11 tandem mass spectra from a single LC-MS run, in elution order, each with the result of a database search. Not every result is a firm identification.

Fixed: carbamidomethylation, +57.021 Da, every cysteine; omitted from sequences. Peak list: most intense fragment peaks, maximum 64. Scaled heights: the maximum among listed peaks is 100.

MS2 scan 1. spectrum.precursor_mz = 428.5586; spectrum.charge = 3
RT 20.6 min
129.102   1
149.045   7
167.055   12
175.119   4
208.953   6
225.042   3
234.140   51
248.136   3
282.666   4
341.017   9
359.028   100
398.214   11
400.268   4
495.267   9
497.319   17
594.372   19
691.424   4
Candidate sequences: {"RTAS[Phospho]PPPPPKR": "90%", "RT[Phospho]ASPPPPPKR": "10%"}
Modified residues: phosphorylation on S4 | Chemical formula: C53H91N18O17P | Precursor error: -0.6 ppm
Labelled peaks for the first candidate:
y1	175.119
y3	400.268
y4	497.319
y5	594.372
y6	691.424
b4-H3PO4	398.214
b5-H3PO4	495.267
b5-H3PO4^2	248.136

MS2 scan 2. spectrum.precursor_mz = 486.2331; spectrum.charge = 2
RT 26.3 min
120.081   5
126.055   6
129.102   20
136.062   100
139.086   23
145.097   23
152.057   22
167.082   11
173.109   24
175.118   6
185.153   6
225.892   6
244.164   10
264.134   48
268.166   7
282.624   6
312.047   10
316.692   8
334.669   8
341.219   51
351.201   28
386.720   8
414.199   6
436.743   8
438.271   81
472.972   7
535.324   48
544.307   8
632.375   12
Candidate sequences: {"TAS[Phospho]PPPPPK": "98%"}
Modified residues: phosphorylation on S3 | Chemical formula: C41H67N10O15P | Precursor error: -0.9 ppm
Labelled peaks:
y2	244.164
y3	341.219
y4	438.271
y5	535.324
y5^2	268.166
y6	632.375
y6^2	316.692
y1-H2O	129.102
y7-H3PO4^2	351.201
y8-H3PO4^2	386.720
a2	145.097

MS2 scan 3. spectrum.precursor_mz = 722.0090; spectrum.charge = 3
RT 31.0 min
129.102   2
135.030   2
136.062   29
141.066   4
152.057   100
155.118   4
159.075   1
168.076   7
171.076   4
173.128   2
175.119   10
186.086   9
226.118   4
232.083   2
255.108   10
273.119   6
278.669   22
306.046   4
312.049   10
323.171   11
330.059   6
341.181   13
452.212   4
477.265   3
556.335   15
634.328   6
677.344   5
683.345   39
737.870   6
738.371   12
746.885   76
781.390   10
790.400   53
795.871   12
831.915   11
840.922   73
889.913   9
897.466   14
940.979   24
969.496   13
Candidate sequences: {"QGSITSPQANEQSVT[Phospho]PQRR": "65%", "QGSITSPQANEQS[Phospho]VTPQRR": "35%"}
Labelled peaks for the first candidate:
y1	175.119
y4	556.335
y4^2	278.669
y13^2	795.871
y15^2	889.913
b2	186.086
b3	273.119
y8-H3PO4^2	477.265
y11-H3PO4^2	634.328
y13-H3PO4^2	746.885
y14-H3PO4^2	790.400
y15-H3PO4^2	840.922
y16-H3PO4^2	897.466
y17-H3PO4^2	940.979
y18-H3PO4^2	969.496
b2-H2O	168.076
b3-H2O	255.108
internal PQ	226.118

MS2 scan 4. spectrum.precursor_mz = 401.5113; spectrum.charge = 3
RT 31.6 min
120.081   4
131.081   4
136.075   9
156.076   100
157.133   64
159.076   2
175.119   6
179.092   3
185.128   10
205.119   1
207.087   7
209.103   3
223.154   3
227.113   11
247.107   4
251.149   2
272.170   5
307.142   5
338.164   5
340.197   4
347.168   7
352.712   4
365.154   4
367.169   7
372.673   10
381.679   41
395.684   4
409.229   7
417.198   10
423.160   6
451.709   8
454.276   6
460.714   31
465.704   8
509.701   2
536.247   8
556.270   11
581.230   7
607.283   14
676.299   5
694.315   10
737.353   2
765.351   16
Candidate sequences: {"ALSAS[Phospho]HTDLAH": "90%"}
Modified residues: phosphorylation on S5 | Chemical formula: C47H76N15O20P | Precursor error: -0.7 ppm
Labelled peaks:
y1	156.076
y2	227.113
y3	340.197
y5	556.270
y6^2	347.168
y9^2	509.701
b2	185.128
y2-H2O	209.103
y6-H2O^2	338.164
y7-H3PO4^2	381.679
y8-H3PO4^2	417.198
y9-H3PO4^2	460.714
b8-H3PO4	765.351
b8-H2O^2	423.160
a2	157.133
internal SA-CO	131.081
internal SA	159.076

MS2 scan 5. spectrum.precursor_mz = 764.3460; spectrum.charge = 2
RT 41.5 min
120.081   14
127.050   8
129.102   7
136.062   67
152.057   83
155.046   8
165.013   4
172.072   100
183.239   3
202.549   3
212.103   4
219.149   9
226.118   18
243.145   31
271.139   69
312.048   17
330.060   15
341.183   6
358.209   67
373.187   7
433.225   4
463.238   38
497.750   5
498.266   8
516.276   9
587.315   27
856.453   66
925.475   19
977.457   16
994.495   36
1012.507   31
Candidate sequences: {"GNVFSS[Phospho]PTAAGTPNK": "95%"}
Modified residues: phosphorylation on S6 | Chemical formula: C62H99N18O25P | Precursor error: +0.5 ppm
Labelled peaks:
y3	358.209
y5	516.276
y6	587.315
y9	856.453
b2	172.072
b3	271.139
y1-H2O	129.102
y3-NH3	341.183
y5-H2O	498.266
y10-H3PO4	925.475
y10-H3PO4^2	463.238
y11-H3PO4	1012.507
b2-NH3	155.046
a3	243.145
internal PN	212.103
immonium F	120.081

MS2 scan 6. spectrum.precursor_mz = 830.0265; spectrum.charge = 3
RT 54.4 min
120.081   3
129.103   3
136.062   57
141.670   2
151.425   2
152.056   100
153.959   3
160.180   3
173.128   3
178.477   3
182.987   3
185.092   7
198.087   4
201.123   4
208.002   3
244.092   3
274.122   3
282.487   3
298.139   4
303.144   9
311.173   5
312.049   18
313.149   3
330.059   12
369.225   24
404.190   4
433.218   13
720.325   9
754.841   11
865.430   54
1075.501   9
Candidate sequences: {"LSDPPTSPSS[Phospho]PSQMMPHVQTHF": "70%", "LSDPPTS[Phospho]PSSPSQMMPHVQTHF": "10%", "anything else": "20%"}
Labelled peaks for the first candidate:
y2	303.144
y3	404.190
y7	865.430
y7^2	433.218
y12^2	720.325
b2	201.123
y13-H3PO4^2	754.841
b3-H2O	298.139
a2	173.128
internal PSQ	313.149
immonium F	120.081

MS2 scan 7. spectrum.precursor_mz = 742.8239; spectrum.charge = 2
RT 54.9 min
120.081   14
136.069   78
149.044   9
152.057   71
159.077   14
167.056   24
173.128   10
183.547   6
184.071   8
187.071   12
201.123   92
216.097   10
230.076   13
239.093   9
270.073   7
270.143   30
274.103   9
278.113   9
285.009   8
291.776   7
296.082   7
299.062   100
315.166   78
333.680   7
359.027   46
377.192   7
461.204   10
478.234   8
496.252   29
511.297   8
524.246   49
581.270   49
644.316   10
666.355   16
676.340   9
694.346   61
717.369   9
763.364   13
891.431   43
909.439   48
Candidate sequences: {"DASLHGLSQYNS[Phospho]L": "98%"}
Modified residues: phosphorylation on S12 | Chemical formula: C60H94N17O25P | Precursor error: -0.8 ppm
Labelled peaks:
b2	187.071
b3	274.103
b5	524.246
b6	581.270
b7	694.346
b9	909.439
y2-H3PO4	201.123
y3-H3PO4	315.166
y4-H3PO4	478.234
b7-H2O	676.340
b8-H2O	763.364
b9-H2O	891.431
a2	159.077
a5	496.252
a7	666.355
internal SQ	216.097
internal YN	278.113

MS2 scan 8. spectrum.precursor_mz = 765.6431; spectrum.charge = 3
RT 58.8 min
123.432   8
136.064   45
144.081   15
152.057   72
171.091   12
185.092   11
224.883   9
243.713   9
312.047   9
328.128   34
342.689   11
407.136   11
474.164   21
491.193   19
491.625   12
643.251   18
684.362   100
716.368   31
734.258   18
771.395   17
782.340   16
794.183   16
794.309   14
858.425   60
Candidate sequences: {"CNECGKTFT[Phospho]QMSSLVCHR": "30%", "CNECGKT[Phospho]FTQMSSLVCHR": "25%", "anything else": "45%"}
Labelled peaks for the first candidate:
y5	684.362
y5^2	342.689
y6	771.395
y7	858.425

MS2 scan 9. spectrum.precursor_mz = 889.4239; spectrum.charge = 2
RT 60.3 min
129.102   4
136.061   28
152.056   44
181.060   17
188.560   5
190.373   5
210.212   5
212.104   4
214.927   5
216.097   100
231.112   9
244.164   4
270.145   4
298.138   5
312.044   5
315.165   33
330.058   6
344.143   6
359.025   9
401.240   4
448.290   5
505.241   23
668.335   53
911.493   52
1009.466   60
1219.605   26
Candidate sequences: {"SQVEDPLPPVFSGT[Phospho]PK": "45%", "SQVEDPLPPVFS[Phospho]GTPK": "45%"}
Labelled peaks for the first candidate:
y2	244.164
y9	1009.466
y9^2	505.241
y11	1219.605
b2	216.097
b3	315.165
y1-H2O	129.102
y9-H3PO4	911.493
b3-NH3	298.138
internal VED	344.143

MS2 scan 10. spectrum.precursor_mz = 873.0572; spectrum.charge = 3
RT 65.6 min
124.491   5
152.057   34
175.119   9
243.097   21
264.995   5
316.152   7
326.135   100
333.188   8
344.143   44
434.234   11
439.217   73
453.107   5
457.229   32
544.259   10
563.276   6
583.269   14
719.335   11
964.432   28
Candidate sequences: {"[Acetyl]-AETLSGLGDSGAAGAAALSSAS[Phospho]SETGTR": "45%", "[Acetyl]-AETLSGLGDSGAAGAAALSSASS[Phospho]ETGTR": "35%", "[Acetyl]-AETLSGLGDSGAAGAAALSS[Phospho]ASSETGTR": "5%", "[Acetyl]-AETLSGLGDSGAAGAAALS[Phospho]SASSETGTR": "5%"}
Labelled peaks for the first candidate:
y1	175.119
y3	333.188
y4	434.234
y5	563.276
b2	243.097
b3	344.143
b4	457.229
b5	544.259
y7-H3PO4	719.335
y10-H3PO4	964.432
b3-H2O	326.135
b4-H2O	439.217
b6-H2O	583.269
a3	316.152

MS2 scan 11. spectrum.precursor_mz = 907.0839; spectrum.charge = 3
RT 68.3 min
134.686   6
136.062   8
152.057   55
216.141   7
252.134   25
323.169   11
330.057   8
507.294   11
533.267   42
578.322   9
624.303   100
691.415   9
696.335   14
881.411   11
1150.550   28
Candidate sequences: {"T[Phospho]PAALAALS[Phospho]LTGSGTPPTAANYPSSSR": "25%", "T[Phospho]PAALAALSLTGSGT[Phospho]PPTAANYPSSSR": "25%", "T[Phospho]PAALAALSLTGS[Phospho]GTPPTAANYPSSSR": "20%", "T[Phospho]PAALAALSLT[Phospho]GSGTPPTAANYPSSSR": "15%"}
Labelled peaks for the first candidate:
y5	533.267
y6	696.335
y8	881.411
y11	1150.550
y12^2	624.303
b3-H3PO4	252.134
b4-H3PO4	323.169
b6-H3PO4	507.294
b8-H3PO4	691.415

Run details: Origin (species): Homo sapiens. Recorded for this sample: material: cancer cell line. enzyme=trypsin. The measurements were made on Q Exactive Plus.